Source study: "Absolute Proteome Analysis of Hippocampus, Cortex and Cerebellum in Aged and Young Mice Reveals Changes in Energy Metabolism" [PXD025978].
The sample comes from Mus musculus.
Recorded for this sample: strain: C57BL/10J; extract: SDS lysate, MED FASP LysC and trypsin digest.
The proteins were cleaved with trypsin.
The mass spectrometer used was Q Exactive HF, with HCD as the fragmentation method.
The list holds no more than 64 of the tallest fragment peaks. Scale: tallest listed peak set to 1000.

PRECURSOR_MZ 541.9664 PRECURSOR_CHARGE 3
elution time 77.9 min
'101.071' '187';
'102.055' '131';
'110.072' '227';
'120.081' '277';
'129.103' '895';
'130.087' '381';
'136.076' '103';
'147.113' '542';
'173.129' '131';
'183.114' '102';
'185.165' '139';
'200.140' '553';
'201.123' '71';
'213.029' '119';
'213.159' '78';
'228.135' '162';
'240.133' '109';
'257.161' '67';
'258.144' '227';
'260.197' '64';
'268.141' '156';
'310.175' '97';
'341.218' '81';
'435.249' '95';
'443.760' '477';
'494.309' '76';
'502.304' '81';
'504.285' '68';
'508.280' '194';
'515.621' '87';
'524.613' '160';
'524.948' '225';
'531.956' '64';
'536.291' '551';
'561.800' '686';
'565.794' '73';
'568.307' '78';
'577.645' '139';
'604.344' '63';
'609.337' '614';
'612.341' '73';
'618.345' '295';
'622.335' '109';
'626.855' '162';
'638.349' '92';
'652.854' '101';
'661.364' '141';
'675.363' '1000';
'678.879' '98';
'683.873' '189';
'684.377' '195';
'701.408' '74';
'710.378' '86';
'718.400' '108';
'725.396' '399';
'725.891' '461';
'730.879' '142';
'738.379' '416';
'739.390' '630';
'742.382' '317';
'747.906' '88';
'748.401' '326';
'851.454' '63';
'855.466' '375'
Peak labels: 147.113 = y1 | 502.304 = y4 | 443.760 = y7++ | 508.280 = y8++ | 565.794 = y9++ | 622.335 = y10++ | 678.879 = y11++ | 268.141 = b2 | 494.309 = b4 | 609.337 = b5 | 738.379 = b6 | 851.454 = b7 | 504.285 = b8++ | 561.800 = b9++ | 618.345 = b10++ | 675.363 = b11++ | 739.390 = b12++ | 129.103 = y1-H2O | 130.087 = y1-NH3 | 257.161 = y2-H2O | 258.144 = y2-NH3 | 435.249 = y7-NH3++ | 730.879 = b12-NH3++ | 536.291 = precursor-NH3+++ | 200.140 = int LN-CO | 228.135 = int LN | 101.071 = Imm-Q | 102.055 = Imm-E
Best hit: [Gln->pyro-Glu]-QRIIDEIRDLNQK
Match confidence: 0.99
Other possibilities: none
Mods: cyclisation to pyroglutamate on the N-terminus; Calculated mass: 1622.8740 Da; Intensity explained: 62%; Bond coverage: 11 of 12